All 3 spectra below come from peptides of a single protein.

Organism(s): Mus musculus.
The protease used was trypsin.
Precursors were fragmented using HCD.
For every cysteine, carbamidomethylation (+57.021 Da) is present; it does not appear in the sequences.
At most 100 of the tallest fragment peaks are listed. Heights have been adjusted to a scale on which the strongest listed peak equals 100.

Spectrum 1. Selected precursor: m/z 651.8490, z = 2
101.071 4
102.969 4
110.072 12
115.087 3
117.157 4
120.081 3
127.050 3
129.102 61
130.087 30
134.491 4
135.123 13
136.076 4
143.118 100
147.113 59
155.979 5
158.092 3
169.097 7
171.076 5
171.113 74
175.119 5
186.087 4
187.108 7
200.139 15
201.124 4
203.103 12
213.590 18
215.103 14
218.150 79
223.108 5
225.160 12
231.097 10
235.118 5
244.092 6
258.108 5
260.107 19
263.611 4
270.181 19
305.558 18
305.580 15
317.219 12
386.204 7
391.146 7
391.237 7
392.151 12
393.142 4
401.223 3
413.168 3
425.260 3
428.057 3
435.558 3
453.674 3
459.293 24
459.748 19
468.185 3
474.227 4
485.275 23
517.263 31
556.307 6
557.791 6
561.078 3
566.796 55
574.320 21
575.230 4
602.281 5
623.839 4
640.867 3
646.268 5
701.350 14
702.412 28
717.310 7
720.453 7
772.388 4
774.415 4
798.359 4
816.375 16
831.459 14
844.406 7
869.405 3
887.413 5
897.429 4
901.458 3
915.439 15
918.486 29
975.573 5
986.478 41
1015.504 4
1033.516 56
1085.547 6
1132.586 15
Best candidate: GLVDSEKDAAVAK - secure
Annotated peaks:
- y1-H2O, 129.102
- y1-NH3, 130.087
- a2, 143.118
- y1, 147.113
- b2, 171.113
- int VD-CO, 187.108
- y2-H2O, 200.139
- y2-NH3, 201.124
- int VD, 215.103
- y2, 218.150
- int DAA, 258.108
- b3, 270.181
- y3, 317.219
- int KDAA, 386.204
- y5, 459.293
- y9++, 459.748
- y10++, 517.263
- y6-H2O, 556.307
- y11-H2O++, 557.791
- y11++, 566.796
- y6, 574.320
- y7, 702.412
- y8, 831.459
- b8, 844.406
- b9-H2O, 897.429
- y9-NH3, 901.458
- b9, 915.439
- y9, 918.486
- b10, 986.478
- y10-H2O, 1015.504
- y10, 1033.516
- b11, 1085.547
- y11, 1132.586

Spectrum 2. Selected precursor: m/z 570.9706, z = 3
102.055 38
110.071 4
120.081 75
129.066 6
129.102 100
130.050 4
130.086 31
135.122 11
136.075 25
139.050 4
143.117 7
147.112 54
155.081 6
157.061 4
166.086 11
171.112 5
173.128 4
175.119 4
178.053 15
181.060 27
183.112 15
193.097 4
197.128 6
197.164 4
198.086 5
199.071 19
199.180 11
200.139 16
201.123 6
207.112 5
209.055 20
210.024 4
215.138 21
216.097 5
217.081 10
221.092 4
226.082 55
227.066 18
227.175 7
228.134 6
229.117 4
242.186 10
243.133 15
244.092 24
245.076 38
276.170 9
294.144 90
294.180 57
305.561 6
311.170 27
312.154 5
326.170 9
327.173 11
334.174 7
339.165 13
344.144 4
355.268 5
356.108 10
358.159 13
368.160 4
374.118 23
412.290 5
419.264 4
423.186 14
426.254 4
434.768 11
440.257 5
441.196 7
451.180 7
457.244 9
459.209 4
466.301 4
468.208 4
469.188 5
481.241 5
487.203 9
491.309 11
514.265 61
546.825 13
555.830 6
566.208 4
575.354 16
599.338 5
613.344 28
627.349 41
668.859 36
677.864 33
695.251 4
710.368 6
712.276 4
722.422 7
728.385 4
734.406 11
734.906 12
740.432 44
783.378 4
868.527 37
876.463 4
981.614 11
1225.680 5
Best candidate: ENIEDEIKLIGYFK - secure
Annotated peaks:
- a1, 102.055
- imm. F, 120.081
- y1-H2O, 129.102
- y1-NH3, 130.086
- imm. Y, 136.075
- int IG-CO, 143.117
- y1, 147.112
- int IG, 171.112
- int GY-CO, 193.097
- int LI-CO, 199.180
- int NI-CO, 200.139
- int IE-CO, 215.138
- a2, 216.097
- int ED-CO, 217.081
- int GY, 221.092
- b2-H2O, 226.082
- b2-NH3, 227.066
- int LI, 227.175
- int NI, 228.134
- int IK, 242.186
- int IE, 243.133
- b2, 244.092
- int ED, 245.076
- y2-H2O, 276.170
- y2, 294.180
- int IGY, 334.174
- b3-H2O, 339.165
- int IKL, 355.268
- int EDE-H2O, 356.108
- int IED, 358.159
- int GYF, 368.160
- int EDE, 374.118
- int KLIG, 412.290
- y7-NH3++, 426.254
- y7++, 434.768
- y3, 457.244
- b4-H2O, 468.208
- b4-NH3, 469.188
- int IGYF, 481.241
- int IEDE, 487.203
- y8++, 491.309
- y4, 514.265
- y9-H2O++, 546.825
- y9++, 555.830
- y10++, 613.344
- y5, 627.349
- y11-H2O++, 668.859
- y11++, 677.864
- b6-H2O, 712.276
- y12++, 734.406
- y12++ 13C, 734.906
- y6, 740.432
- y7, 868.527
- y8, 981.614
- y10, 1225.680

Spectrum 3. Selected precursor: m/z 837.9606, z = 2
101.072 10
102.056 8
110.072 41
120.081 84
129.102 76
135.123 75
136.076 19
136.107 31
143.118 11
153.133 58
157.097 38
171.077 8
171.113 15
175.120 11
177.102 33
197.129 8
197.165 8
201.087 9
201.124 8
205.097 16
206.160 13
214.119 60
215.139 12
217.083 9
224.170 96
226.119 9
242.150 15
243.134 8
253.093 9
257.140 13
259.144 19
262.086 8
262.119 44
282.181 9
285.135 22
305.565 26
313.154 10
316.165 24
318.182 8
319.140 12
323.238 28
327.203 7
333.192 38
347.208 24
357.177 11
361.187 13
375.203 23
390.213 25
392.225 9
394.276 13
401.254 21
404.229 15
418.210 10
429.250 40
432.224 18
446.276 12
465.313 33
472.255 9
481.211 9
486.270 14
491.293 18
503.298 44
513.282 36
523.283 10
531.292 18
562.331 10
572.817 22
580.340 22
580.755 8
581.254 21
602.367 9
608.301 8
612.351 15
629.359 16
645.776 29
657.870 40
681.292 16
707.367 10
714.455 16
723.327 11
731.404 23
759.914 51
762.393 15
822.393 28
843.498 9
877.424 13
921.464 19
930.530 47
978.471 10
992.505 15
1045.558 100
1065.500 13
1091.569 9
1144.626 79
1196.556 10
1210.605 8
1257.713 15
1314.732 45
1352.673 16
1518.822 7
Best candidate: GVGFGLVDSEK[Label:13C(6)]DAAVAK[Label:13C(6)] - secure
Annotated peaks:
- imm. E, 102.056
- imm. F, 120.081
- a2, 129.102
- y1-H2O, 135.123
- y1-NH3, 136.107
- int GL-CO, 143.118
- y1, 153.133
- b2, 157.097
- int GL, 171.113
- int GF-CO, 177.102
- int GF, 205.097
- y2-H2O, 206.160
- b3, 214.119
- int SE, 217.083
- y2, 224.170
- int AAV, 242.150
- int GFG, 262.119
- int FGL, 318.182
- y3, 323.238
- a4, 333.192
- int DAAV, 357.177
- b4, 361.187
- int GFGL, 375.203
- a5, 390.213
- int K[Label:13C(6)]DAA, 392.225
- y4, 394.276
- b5, 418.210
- y5, 465.313
- a6, 503.298
- b6-H2O, 513.282
- y10++, 523.283
- b6, 531.292
- y6-H2O, 562.331
- y11++, 572.817
- y6, 580.340
- b7-H2O, 612.351
- y12++, 629.359
- y13++, 657.870
- y7, 714.455
- y14++, 731.404
- y15++, 759.914
- y8, 843.498
- y9, 930.530
- y10, 1045.558
- y11, 1144.626
- b12, 1210.605
- y12, 1257.713
- y13, 1314.732
- b14, 1352.673
- y15, 1518.822

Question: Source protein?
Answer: Calsequestrin-1 (Casq1, O09165).

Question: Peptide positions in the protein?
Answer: GVGFGLVDSEKDAAVAK (103-119), GLVDSEKDAAVAK (107-119), ENIEDEIKLIGYFK (174-187).

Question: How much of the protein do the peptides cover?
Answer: 31 of 405 residues covered (8%).